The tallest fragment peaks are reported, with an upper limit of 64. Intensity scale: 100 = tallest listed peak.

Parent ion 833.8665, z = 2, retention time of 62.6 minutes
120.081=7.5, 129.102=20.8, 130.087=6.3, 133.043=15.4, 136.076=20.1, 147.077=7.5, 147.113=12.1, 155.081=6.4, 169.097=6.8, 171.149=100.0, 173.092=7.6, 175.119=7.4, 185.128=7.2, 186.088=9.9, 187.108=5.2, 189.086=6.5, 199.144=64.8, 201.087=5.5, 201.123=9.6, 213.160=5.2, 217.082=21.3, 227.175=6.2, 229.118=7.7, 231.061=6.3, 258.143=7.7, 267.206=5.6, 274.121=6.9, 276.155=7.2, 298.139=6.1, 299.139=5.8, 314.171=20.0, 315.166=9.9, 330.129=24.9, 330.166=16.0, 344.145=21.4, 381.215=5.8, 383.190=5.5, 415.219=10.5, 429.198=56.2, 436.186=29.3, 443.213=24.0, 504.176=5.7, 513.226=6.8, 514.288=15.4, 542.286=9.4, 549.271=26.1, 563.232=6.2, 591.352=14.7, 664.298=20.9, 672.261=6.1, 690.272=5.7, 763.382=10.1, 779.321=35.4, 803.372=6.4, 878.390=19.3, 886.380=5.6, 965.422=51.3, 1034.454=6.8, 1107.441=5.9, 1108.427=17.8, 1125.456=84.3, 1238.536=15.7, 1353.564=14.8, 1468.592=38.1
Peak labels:
- 171.15: a2
- 1125.46: y9
- 199.14: b2
- 429.20: b4
- 965.42: y8
- 1468.59: y12
- 779.32: y6
- 436.19: y3
- 549.27: y4
- 330.13: internal VDD
- 443.21: internal VDDI
- 344.15: internal DDI
- 664.30: y5
- 129.10: y1-H2O
- 314.17: b3
- 878.39: y7
- 1108.43: y9-NH3
- 1238.54: y10
- 133.04: Imm-C(cam)
- 514.29: a5
- 1353.56: y11
- 147.11: y1
- 201.12: internal DI-CO
- 542.29: b5
- 258.14: y2-H2O
- 229.12: internal DI
- 276.16: y2
- 274.12: internal IC(cam)
- 169.10: internal SV-H2O
- 130.09: y1-NH3
- 231.06: internal DD
- 563.23: y9++
- 1107.44: y9-H2O
- 504.18: internal DDIC(cam)
- 187.11: internal SV
Best hit: VVDDIC(cam)SVDDLC(cam)EK
Reliability: 0.99
Mods: carbamidomethylation on C6 and carbamidomethylation on C12; Chemical formula: C67H111N17O28S2; Calculated mass: 1665.7226 Da; Precursor error: -2.5 ppm; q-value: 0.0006; Organism: Giardia intestinalis; Cleavage: one end was not made by the enzyme; Order taken from the database: none

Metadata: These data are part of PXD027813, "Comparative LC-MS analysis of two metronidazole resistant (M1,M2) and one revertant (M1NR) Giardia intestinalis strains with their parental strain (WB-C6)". Derived from Giardia lamblia ATCC 50803. Trophozoites grown to 80% confluence in TYI-S-33, PBS-washed pellets lysed in octyl glucopyranoside/6 M urea, reduced, alkylated, on-filter trypsin digest; label-free 150 min C18 reversed-phase gradient on Q Exactive Plus Orbitrap. Sample conditions: material: trophozoite cells; medium: TYI-S-33; strain: WB-C6; genotype: parental, metronidazole sensitive. Proteolysis was carried out with trypsin. Fragmentation by HCD; spectra measured on Q Exactive Plus.